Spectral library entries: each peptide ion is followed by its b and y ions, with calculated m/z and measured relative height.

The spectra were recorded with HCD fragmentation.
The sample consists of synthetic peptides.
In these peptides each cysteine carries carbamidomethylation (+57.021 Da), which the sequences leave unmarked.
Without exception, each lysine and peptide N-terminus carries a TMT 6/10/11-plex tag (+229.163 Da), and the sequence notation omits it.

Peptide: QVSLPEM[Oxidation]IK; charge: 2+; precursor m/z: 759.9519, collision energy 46
```
m=358.23 h=100 b1
m=376.28 h=35 y1
m=457.30 h=50 b2
m=489.36 h=12 y2
m=544.33 h=76 b3
m=657.41 h=20 b4
m=754.47 h=2 b5
m=883.51 h=6 b6
```

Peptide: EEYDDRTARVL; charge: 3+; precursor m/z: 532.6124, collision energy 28
```
m=132.10 h=1 y1
m=358.23 h=11 y6++
m=415.75 h=100 y7++
m=488.26 h=3 b2
m=519.24 h=1 b6++
m=554.79 h=3 y9++
m=559.36 h=2 y5
m=766.35 h=18 b4
m=881.37 h=1 b5
```

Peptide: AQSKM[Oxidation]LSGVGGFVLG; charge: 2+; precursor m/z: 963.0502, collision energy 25
```
m=301.21 h=6 b1
m=639.37 h=3 b8++
m=688.90 h=26 b9++
m=717.41 h=10 b10++
m=745.92 h=16 b11++
m=819.46 h=58 b12++
m=868.99 h=100 b13++
m=925.53 h=71 b14++
m=1133.68 h=3 b6
```

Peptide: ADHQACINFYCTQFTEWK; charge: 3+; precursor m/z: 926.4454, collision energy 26
```
m=341.18 h=7 b4++
m=376.28 h=37 y1
m=376.70 h=10 b5++
m=416.23 h=9 b2
m=456.71 h=22 b6++
m=513.26 h=17 b7++
m=553.29 h=9 b3
m=562.36 h=49 y2
m=570.28 h=77 b8++
m=643.81 h=100 b9++
m=681.35 h=10 b4
m=691.40 h=32 y3
m=725.34 h=37 b10++
m=752.39 h=12 b5
m=792.45 h=64 y4
m=805.36 h=27 b11++
m=855.88 h=10 b12++
m=912.42 h=10 b6
m=919.91 h=40 b13++
m=939.51 h=59 y5
m=993.45 h=21 b14++
m=1025.50 h=16 b7
m=1043.97 h=8 b15++
m=1067.57 h=17 y6
m=1108.49 h=12 b16++
m=1139.55 h=6 b8
m=1168.62 h=21 y7
m=1286.61 h=7 b9
m=1328.65 h=22 y8
m=1449.68 h=5 b10
```

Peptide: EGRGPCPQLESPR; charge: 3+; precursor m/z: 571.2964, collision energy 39
```
m=175.12 h=43 y1
m=272.17 h=26 y2
m=286.67 h=31 b3++
m=315.18 h=9 b4++
m=359.20 h=72 y3
m=363.71 h=18 b5++
m=413.72 h=18 y7++
m=416.23 h=5 b2
m=443.72 h=28 b6++
m=488.25 h=21 y4
m=492.25 h=5 b7++
m=493.74 h=1 y8++
m=556.28 h=73 b8++
m=601.33 h=31 y5
m=612.82 h=35 b9++
m=648.83 h=1 y11++
m=677.34 h=100 b10++
m=720.86 h=35 b11++
m=726.41 h=2 b5
m=729.39 h=11 y6
m=769.39 h=11 b12++
m=826.44 h=51 y7
m=986.47 h=4 y8
m=1083.53 h=6 y9
m=1140.55 h=8 y10
```

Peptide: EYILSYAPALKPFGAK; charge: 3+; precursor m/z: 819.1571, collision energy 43
```
m=359.21 h=41 b1
m=376.28 h=16 y1
m=447.31 h=6 y2
m=504.33 h=19 y3
m=522.28 h=53 b2
m=553.36 h=8 y6++
m=609.90 h=3 y7++
m=635.36 h=39 b3
m=651.40 h=9 y4
m=693.95 h=16 y9++
m=729.47 h=4 y10++
m=748.46 h=100 y5
m=811.00 h=2 y11++
m=835.48 h=23 b5
m=854.51 h=7 y12++
m=911.06 h=1 y13++
m=998.54 h=8 b6
m=1069.58 h=13 b7
m=1105.71 h=3 y6
m=1237.67 h=2 b9
m=1350.75 h=1 b10
m=1386.89 h=3 y9
```

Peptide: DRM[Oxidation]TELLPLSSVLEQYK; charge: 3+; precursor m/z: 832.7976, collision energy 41
```
m=251.15 h=2 b2++
m=270.17 h=2 y2++
m=345.20 h=8 b1
m=376.28 h=100 y1
m=439.72 h=32 b5++
m=496.26 h=24 b6++
m=501.30 h=4 b2
m=539.34 h=70 y2
m=552.80 h=32 b7++
m=601.33 h=15 b8++
m=657.87 h=11 b9++
m=667.40 h=43 y3
m=701.38 h=7 b10++
m=744.90 h=5 b11++
m=753.44 h=5 y11++
m=796.44 h=47 y4
m=874.51 h=2 y13++
m=878.42 h=8 b5
m=909.52 h=38 y5
m=991.51 h=9 b6
m=1008.59 h=6 y6
m=1076.60 h=9 y16++
m=1095.62 h=10 y7
m=1104.59 h=15 b7
m=1182.66 h=8 y8
m=1295.74 h=2 y9
m=1392.79 h=4 y10
```

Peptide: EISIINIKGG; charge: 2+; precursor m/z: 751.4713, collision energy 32
```
m=359.21 h=62 b1
m=472.30 h=45 b2
m=490.32 h=44 y3
m=559.33 h=41 b3
m=603.40 h=21 y4
m=672.41 h=55 b4
m=685.44 h=100 b8++
m=713.96 h=21 b9++
m=717.45 h=57 y5
m=785.50 h=49 b5
m=830.53 h=59 y6
m=899.54 h=42 b6
m=943.61 h=20 y7
m=1012.62 h=31 b7
m=1030.65 h=56 y8
m=1143.73 h=42 y9
```

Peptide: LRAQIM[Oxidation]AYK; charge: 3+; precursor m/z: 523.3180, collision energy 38
```
m=250.18 h=22 b2++
m=270.17 h=8 y2++
m=285.70 h=8 b3++
m=343.25 h=10 b1
m=349.73 h=32 b4++
m=376.28 h=100 y1
m=406.27 h=21 b5++
m=479.79 h=19 b6++
m=515.31 h=6 b7++
m=539.34 h=88 y2
m=570.39 h=21 b3
m=596.84 h=8 b8++
m=610.38 h=97 y3
m=757.41 h=12 y4
m=811.54 h=6 b5
m=1192.67 h=7 b8
```

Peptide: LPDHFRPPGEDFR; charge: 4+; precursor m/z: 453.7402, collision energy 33
```
m=175.12 h=9 y1
m=322.19 h=100 y2
m=332.53 h=4 b6+++
m=343.25 h=46 b1
m=346.70 h=13 b4++
m=360.67 h=2 y6++
m=364.88 h=5 b7+++
m=409.20 h=6 y7++
m=416.23 h=2 b9+++
m=419.88 h=22 y10+++
m=437.21 h=7 y3
m=440.31 h=1 b2
m=459.25 h=4 b10+++
m=487.25 h=10 y8++
m=490.57 h=3 y12+++
m=497.59 h=15 b11+++
m=555.33 h=62 b3
m=560.78 h=43 y9++
m=566.26 h=4 y4
m=623.28 h=7 y5
m=623.85 h=3 b9++
m=629.31 h=11 y10++
m=686.82 h=3 y11++
m=688.37 h=2 b10++
m=692.39 h=2 b4
m=720.33 h=4 y6
m=735.35 h=2 y12++
m=745.88 h=3 b11++
m=817.38 h=9 y7
```

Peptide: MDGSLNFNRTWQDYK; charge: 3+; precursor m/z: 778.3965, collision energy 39
```
m=361.21 h=27 b1
m=376.28 h=79 y1
m=476.24 h=67 b2
m=533.26 h=11 b3
m=539.34 h=100 y2
m=613.33 h=2 y7++
m=620.29 h=31 b4
m=632.82 h=9 b9++
m=654.37 h=24 y3
m=670.35 h=2 y8++
m=683.34 h=2 b10++
m=733.38 h=19 b5
m=743.89 h=3 y9++
m=782.42 h=18 y4
m=800.91 h=2 y10++
m=840.41 h=5 b12++
m=847.42 h=30 b6
m=857.45 h=2 y11++
m=897.93 h=36 b13++
m=929.48 h=25 y13++
m=968.50 h=9 y5
m=986.99 h=5 y14++
m=994.49 h=7 b7
m=1069.55 h=8 y6
m=1108.53 h=5 b8
```

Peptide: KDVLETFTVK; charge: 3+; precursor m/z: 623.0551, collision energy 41
```
m=294.22 h=3 b1++
m=351.73 h=100 b2++
m=376.28 h=34 y1
m=401.27 h=25 b3++
m=457.81 h=16 b4++
m=475.34 h=18 y2
m=522.33 h=28 b5++
m=572.85 h=13 b6++
m=576.39 h=18 y3
m=587.43 h=2 b1
m=646.39 h=4 b7++
m=696.91 h=2 b8++
m=702.46 h=8 b2
m=723.46 h=8 y4
m=801.52 h=3 b3
m=824.51 h=7 y5
m=914.61 h=2 b4
m=953.55 h=4 y6
m=1043.65 h=3 b5
m=1066.63 h=2 y7
m=1144.70 h=1 b6
m=1165.70 h=1 y8
```

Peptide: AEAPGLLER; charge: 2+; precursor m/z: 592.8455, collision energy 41
```
m=175.12 h=100 y1
m=301.21 h=24 b1
m=304.16 h=9 y2
m=417.25 h=5 y3
m=430.25 h=60 b2
m=501.29 h=53 b3
m=530.33 h=2 y4
m=587.35 h=7 y5
m=598.34 h=4 b4
m=655.36 h=83 b5
m=684.40 h=27 y6
m=755.44 h=36 y7
m=768.45 h=53 b6
m=881.53 h=11 b7
m=884.48 h=14 y8
```